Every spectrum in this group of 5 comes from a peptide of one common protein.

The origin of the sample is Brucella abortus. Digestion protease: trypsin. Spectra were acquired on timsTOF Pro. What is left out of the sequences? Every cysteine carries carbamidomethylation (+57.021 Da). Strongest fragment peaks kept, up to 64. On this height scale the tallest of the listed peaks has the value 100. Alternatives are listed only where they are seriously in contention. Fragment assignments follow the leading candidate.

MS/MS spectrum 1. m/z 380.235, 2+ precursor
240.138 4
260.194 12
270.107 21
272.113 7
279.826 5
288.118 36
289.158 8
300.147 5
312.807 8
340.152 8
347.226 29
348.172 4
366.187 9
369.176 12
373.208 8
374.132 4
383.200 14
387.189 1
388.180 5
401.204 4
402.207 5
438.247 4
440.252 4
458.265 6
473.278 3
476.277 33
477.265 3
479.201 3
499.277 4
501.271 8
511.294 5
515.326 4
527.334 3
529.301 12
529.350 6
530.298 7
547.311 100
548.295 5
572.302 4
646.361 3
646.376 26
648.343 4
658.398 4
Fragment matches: 260.194: y2 +LK | 347.226: y3 +S | 476.277: y4 +E | 547.311: y5 +A | 646.376: y6 +V | 458.265: y4-H2O | 529.301: y5-H2O | 270.107: int AES-H2O | 288.118: int AES | 387.189: int VAES | 401.204: int AESL
Candidate: LVAESLK
Confidence: 0.99

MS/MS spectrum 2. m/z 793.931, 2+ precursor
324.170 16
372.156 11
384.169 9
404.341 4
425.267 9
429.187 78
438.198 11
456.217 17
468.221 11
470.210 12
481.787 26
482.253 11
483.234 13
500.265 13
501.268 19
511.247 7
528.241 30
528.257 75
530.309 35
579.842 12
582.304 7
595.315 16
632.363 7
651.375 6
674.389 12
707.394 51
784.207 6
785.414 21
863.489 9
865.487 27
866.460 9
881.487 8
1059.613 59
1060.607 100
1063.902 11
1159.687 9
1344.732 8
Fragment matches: 425.267: y3 +HLR | 707.394: y6 +GQP | 863.489: y8 +GV | 481.787: y9²⁺ +V | 1059.613: y10 +P | 530.309: y10²⁺ | 579.842: y11²⁺ +V | 1344.732: y12 +W | 429.187: b4 | 528.257: b5 +V | 500.265: a5 | 785.414: prec-NH3²⁺
Candidate: GGQWVPVGVGQPHLR
Confidence: 0.99

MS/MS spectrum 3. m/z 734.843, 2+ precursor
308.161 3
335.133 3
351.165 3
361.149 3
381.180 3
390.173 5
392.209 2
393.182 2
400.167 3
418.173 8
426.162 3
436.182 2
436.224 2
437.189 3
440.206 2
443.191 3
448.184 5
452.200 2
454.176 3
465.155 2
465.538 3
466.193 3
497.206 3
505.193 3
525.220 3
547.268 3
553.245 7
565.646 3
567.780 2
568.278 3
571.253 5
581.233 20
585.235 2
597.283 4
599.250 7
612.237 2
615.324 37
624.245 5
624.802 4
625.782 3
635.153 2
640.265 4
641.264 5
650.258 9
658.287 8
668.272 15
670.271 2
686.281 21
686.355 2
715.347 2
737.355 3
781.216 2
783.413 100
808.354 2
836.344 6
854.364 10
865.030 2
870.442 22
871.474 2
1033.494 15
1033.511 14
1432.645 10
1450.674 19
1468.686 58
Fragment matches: 615.324: y6 | 686.355: y7 +A | 783.413: y8 +P | 392.209: y8²⁺ | 870.442: y9 +S | 1033.511: y10 +Y | 567.780: y11²⁺ +T | 624.802: y13²⁺ +GG | 335.133: b4 | 436.182: b5 +T | 599.250: b6 +Y | 686.281: b7 +S | 854.364: b9 +PA | 418.173: b5-H2O | 581.233: b6-H2O | 668.272: b7-H2O | 836.344: b9-H2O | 571.253: a6 | 658.287: a7 | 1468.686: prec | 568.278: y11²⁺ M+1
Candidate: GYGGTYSPAPAGTNR
Confidence: 0.99

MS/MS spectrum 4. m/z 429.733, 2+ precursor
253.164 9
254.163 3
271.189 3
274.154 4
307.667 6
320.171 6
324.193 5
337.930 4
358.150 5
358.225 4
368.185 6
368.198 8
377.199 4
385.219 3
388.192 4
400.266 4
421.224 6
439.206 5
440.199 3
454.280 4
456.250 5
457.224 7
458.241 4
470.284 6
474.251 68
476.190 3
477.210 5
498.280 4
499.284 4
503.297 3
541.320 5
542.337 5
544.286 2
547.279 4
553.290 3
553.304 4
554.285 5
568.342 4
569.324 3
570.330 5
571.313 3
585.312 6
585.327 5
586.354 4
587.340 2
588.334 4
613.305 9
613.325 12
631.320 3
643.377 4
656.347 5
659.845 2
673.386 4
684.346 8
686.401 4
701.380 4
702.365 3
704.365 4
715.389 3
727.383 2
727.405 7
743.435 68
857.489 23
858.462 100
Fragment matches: 377.199: y3 +MAR | 474.251: y4 +P | 743.435: y6 +IR | 385.219: b3 +DIR | 613.305: b5 +PM | 684.346: b6 +A | 457.224: y4-NH3 | 613.325: y5-NH3 | 368.198: b3-NH3 | 421.224: prec-NH3²⁺ | 858.462: prec
Candidate: DIRPMAR
Confidence: 0.95

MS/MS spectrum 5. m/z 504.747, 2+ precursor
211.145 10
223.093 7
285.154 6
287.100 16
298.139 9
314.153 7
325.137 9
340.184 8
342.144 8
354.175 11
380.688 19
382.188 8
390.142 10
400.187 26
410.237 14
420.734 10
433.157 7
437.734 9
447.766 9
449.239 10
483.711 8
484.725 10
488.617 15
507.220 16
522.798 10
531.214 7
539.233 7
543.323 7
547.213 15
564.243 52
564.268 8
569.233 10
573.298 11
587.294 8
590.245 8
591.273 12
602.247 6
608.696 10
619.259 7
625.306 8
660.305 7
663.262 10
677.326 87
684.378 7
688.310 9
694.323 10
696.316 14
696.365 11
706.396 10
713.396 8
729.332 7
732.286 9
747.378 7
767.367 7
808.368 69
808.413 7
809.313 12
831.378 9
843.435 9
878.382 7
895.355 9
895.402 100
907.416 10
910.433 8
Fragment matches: 507.220: y4 | 564.243: y5 +G | 677.326: y6 +I | 808.368: y7 +M | 895.402: y8 +S | 547.213: y5-NH3 | 660.305: y6-NH3 | 878.382: y8-NH3 | 314.153: b3-H2O | 285.154: int IGN | 287.100: int GND
Candidate: ISMIGNDMK
Confidence: 0.99

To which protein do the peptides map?
TldD protein, hypothetical (BruAb1_0487, Q57EQ2).

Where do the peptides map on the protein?
LVAESLK (18-24), GYGGTYSPAPAGTNR (95-109), DIRPMAR (170-176), ISMIGNDMK (426-434), GGQWVPVGVGQPHLR (445-459).

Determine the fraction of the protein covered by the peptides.
53 of 470 amino acid residues (11%).